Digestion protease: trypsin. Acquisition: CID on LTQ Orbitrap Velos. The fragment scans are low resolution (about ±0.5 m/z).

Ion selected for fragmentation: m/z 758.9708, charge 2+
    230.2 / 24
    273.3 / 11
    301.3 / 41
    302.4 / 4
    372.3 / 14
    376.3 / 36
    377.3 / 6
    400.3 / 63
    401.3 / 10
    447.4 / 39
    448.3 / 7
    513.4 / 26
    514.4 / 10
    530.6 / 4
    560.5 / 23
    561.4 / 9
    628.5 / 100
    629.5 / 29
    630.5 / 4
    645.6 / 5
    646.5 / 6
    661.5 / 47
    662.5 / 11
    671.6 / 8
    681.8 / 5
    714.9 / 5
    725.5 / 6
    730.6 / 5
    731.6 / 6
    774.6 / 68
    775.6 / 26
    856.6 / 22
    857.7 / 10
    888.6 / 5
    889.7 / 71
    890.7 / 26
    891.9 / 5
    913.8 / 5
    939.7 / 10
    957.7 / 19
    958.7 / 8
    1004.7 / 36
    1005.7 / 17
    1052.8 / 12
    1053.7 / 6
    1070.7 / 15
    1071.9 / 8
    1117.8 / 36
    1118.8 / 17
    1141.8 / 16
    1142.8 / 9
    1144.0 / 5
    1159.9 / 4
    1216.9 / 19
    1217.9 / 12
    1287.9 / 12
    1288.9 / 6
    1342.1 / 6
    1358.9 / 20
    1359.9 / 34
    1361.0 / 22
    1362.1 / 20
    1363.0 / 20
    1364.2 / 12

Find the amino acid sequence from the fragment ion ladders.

The precursor m/z of 758.9708 at charge 2+ translates to a neutral mass of 1515.927 Da.

y ladder, read from the C-terminal end, beginning with water plus a proton (19.018):
y1 376.3: +357.3 = K(+229.16)
y2 447.4: +71.1 = A
y3 560.5: +113.1 = L/I
y4 661.5: +101.0 = T
y5 774.6: +113.1 = L/I
y6 889.7: +115.1 = D
y7 1004.7: +115.0 = D
y8 1117.8: +113.1 = L/I
y9 1216.9: +99.1 = V
Step from the final y ion to the whole peptide (MH+): 300.0 = A with the terminal +229.16

b series from the N-terminal end, starting value H+ (1.007):
b1 301.3: +300.3 = A with the terminal +229.16
b2 400.3: +99.0 = V
b3 513.4: +113.1 = L/I
b4 628.5: +115.1 = D
b6 856.6: +228.1 = possibly D + L/I, or E + V, or M + P, or N + N
b7 957.7: +101.1 = T
b8 1070.7: +113.0 = L/I
b9 1141.8: +71.1 = A
From the last b ion up to MH+ less water: 357.1 = K(+229.16)

Assigned peptide [+229.1629]-AVIDDITLAK[+229.1629], theoretical mass 1515.928 Da. Telling L from I takes more than these masses.

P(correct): 0.99
Ion assignments: 376.3 y1 | 447.4 y2 | 560.5 y3 | 661.5 y4 | 774.6 y5 | 889.7 y6 | 1004.7 y7 | 1117.8 y8 | 1216.9 y9 | 301.3 b1 | 400.3 b2 | 513.4 b3 | 628.5 b4 | 856.6 b6 | 957.7 b7 | 1070.7 b8 | 1141.8 b9 | 725.5 b5-H2O | 939.7 b7-H2O | 1052.8 b8-H2O | 273.3 a1 | 372.3 a2 | 377.3 y1 isotope | 401.3 b2 isotope | 448.3 y2 isotope | 514.4 b3 isotope | 561.4 y3 isotope | 629.5 b4 isotope | 662.5 y4 isotope | 775.6 y5 isotope | 857.7 b6 isotope | 890.7 y6 isotope | 958.7 b7 isotope | 1005.7 y7 isotope | 1071.9 b8 isotope | 1118.8 y8 isotope | 1142.8 b9 isotope | 1217.9 y9 isotope